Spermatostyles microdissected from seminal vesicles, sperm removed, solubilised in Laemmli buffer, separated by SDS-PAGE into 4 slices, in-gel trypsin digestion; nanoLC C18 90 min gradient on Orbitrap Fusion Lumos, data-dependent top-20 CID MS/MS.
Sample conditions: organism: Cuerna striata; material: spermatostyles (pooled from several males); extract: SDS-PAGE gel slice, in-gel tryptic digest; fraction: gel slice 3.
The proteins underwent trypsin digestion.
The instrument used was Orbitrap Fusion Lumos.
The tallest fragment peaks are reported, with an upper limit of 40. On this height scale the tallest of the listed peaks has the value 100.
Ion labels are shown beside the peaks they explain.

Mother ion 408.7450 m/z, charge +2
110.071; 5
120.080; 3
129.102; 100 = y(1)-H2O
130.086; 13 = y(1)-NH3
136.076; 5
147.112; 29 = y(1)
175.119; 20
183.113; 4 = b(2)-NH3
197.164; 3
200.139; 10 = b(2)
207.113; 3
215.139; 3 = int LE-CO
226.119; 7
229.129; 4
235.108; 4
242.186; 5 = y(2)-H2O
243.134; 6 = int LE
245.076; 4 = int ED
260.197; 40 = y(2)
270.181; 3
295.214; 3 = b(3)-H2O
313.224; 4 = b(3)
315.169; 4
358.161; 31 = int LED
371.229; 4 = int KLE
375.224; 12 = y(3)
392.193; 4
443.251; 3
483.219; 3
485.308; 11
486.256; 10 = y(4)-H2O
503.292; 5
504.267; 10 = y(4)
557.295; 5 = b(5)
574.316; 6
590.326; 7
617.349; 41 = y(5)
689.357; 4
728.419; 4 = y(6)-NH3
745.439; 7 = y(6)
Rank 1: AKLEDLK
How sure: firm, 99%
Alternatives: none in contention
Matched intensity: 77%
Order taken from the database: none